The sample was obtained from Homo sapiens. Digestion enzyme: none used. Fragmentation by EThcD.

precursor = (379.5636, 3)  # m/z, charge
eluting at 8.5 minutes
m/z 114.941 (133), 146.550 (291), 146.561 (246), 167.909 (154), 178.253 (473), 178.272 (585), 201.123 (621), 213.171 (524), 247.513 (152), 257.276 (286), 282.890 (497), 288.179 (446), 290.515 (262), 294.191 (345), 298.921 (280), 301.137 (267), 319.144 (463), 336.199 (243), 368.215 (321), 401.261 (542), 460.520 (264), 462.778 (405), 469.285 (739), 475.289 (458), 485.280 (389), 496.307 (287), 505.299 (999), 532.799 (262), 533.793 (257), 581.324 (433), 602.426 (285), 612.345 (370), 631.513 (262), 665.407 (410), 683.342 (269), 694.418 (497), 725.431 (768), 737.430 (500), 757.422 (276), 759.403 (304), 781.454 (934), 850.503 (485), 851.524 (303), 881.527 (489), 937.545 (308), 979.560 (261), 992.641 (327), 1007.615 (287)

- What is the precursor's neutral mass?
  1135.669 Da, where the mass equals 3 times (m/z − 1.00728).

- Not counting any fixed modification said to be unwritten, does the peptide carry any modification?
  No.

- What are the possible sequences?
  NRLRHSRVV (confidence 0.99)

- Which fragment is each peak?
  c2	288.18
c3	401.26
c7 2+	469.29
z5	581.32
c5	694.42
z6	737.43
c6	781.45
z7	850.50
z7+H	851.52
c7	937.55
z8+H	1007.62